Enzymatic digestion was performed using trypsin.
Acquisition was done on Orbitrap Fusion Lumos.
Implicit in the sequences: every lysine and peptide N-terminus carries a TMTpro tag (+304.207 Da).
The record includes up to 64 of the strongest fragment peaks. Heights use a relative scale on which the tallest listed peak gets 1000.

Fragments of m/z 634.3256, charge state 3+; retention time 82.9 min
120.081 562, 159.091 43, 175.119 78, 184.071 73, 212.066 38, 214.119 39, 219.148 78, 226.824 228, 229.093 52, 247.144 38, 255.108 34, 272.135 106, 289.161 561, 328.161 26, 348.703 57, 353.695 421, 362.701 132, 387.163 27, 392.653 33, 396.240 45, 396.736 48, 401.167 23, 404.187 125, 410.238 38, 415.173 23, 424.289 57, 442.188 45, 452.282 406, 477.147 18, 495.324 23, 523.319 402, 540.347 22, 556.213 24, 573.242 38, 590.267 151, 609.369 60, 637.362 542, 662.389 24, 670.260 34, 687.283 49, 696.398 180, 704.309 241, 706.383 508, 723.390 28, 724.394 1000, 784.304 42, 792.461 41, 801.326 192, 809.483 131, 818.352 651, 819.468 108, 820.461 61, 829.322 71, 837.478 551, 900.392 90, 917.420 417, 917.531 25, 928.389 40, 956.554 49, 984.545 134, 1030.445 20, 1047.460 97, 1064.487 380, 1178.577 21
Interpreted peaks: [(120.081, "imm F"), (159.091, "imm W"), (175.119, "y1"), (214.119, "internal VN"), (219.148, "internal FV-CO"), (229.093, "internal NN"), (247.144, "internal FV"), (272.135, "y2-NH3"), (289.161, "y2"), (328.161, "internal VNN"), (387.163, "y3-NH3"), (401.167, "y6-NH3(2+)"), (404.187, "y3"), (415.173, "internal NNW"), (424.289, "a1"), (452.282, "b1"), (495.324, "a2"), (523.319, "b2"), (573.242, "y4-NH3"), (590.267, "y4"), (609.369, "a3"), (637.362, "b3"), (687.283, "y5-NH3"), (696.398, "a4"), (704.309, "y5"), (706.383, "b4-H2O"), (724.394, "b4"), (801.326, "y6-NH3"), (809.483, "a5"), (818.352, "y6"), (819.468, "b5-H2O"), (837.478, "b5"), (900.392, "y7-NH3"), (917.420, "y7"), (956.554, "a6"), (984.545, "b6"), (1047.460, "y8-NH3"), (1064.487, "y8")]
Sequences that fit: {"FANSLFVNNWDNR": 0.99}
Modifications: only the fixed ones | Chemical formula: C80[13C]7H126N22[15N]2O24 | Calculated monoisotopic mass: 1899.9552 Da | Intensity explained: 83% | Bonds covered: 12 of 12 | Order taken from the database: none